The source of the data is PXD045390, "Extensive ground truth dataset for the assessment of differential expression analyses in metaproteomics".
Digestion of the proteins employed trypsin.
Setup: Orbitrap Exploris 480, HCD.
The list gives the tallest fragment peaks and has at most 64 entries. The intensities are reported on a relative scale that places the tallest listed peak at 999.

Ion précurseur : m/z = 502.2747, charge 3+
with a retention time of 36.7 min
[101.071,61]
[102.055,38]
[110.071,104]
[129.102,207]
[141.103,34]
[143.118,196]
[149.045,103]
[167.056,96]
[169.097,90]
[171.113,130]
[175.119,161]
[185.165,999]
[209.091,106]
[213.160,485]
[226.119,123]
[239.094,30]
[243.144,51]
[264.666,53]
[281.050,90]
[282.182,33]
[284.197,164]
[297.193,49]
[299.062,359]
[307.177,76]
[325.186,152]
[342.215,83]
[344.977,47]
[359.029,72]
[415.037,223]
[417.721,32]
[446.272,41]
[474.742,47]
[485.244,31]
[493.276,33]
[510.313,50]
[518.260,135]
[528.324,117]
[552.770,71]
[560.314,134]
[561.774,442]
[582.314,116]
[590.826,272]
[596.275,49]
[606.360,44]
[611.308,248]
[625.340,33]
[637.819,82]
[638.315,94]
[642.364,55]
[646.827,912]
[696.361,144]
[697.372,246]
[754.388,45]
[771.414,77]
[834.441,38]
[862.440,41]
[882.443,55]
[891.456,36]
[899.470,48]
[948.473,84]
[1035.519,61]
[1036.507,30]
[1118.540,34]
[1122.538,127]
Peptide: IVAVSSGGHHNSAIR
Confidence in the match: 90%
Formula: C63H105N23O20 | Precursor error: +7.7 ppm | Backbone bonds with an ion: 12 of 14 | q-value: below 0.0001 | Protein match: Probable oxidoreductase (RL1421, Q1MJE4) | Location: 152-166 | Protein's organism: Rhizobium johnstonii | Order taken from the database: S12-I14
Peak annotations: 110.071 = immonium H; 143.118 = int(VA-CO); 171.113 = int(VA); 175.119 = y1; 185.165 = a2; 213.160 = b2; 284.197 = b3; 342.215 = y3-NH3; 417.721 = y7++; 446.272 = y4; 474.742 = y9++; 518.260 = y10++; 552.770 = y11-H2O++; 560.314 = y5; 561.774 = y11++; 611.308 = y12++; 637.819 = y13-H2O++; 638.315 = y13-NH3++; 646.827 = y13++; 696.361 = y14++; 697.372 = y6; 834.441 = y7; 891.456 = y8; 948.473 = y9; 1122.538 = y11